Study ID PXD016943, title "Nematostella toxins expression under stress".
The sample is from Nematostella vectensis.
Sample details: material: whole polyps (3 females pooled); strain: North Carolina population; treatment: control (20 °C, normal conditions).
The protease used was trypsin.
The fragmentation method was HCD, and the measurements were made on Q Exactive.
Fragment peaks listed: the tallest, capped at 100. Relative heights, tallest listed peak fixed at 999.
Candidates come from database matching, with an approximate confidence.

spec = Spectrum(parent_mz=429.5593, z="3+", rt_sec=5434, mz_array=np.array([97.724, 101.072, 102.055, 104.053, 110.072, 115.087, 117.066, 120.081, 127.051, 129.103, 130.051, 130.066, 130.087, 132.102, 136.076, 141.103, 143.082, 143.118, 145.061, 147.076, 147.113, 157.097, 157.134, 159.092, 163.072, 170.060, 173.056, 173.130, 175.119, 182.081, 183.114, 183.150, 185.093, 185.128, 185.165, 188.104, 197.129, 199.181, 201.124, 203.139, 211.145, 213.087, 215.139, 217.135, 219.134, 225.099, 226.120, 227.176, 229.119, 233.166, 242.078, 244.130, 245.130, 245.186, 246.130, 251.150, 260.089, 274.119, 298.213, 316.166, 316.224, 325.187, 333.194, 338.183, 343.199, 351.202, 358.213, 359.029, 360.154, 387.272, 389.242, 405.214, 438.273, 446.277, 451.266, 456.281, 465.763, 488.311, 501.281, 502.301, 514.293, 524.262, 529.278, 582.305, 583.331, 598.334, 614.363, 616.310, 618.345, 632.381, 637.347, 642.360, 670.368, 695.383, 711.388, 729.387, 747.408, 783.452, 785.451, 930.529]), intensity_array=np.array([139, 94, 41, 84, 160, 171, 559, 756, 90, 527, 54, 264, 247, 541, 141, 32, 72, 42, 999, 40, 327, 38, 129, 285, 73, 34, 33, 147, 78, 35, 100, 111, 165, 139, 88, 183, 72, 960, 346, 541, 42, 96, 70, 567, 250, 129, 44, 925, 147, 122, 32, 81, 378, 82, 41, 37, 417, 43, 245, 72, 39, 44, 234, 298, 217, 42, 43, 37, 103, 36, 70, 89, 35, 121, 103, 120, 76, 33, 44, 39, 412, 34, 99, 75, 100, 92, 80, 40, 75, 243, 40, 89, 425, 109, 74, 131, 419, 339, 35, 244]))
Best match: SGDPFISHLWK [0.99]
Precursor error: +8.2 ppm
Matched intensity: 41%
Cleavages seen: 9 of 10
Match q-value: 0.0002
Observed mass: 1285.656 Da
Peak assignments: 110.07 -> imm(H) | 117.07 -> a2 | 120.08 -> imm(F) | 127.05 -> b2-H2O | 129.10 -> y1-H2O | 130.09 -> y1-NH3 | 145.06 -> b2 | 147.11 -> y1 | 159.09 -> imm(W) | 242.08 -> b3-H2O | 260.09 -> b3 | 316.17 -> y2-NH3 | 333.19 -> y2 | 338.18 -> ISH internal | 343.20 -> y8³⁺ | 358.21 -> PFI internal | 360.15 -> DPF internal | 446.28 -> y3 | 451.27 -> ISHL internal | 465.76 -> y7²⁺ | 514.29 -> y8²⁺ | 524.26 -> SHLW internal | 582.31 -> PFISH internal | 583.33 -> y4 | 670.37 -> y5 | 783.45 -> y6 | 930.53 -> y7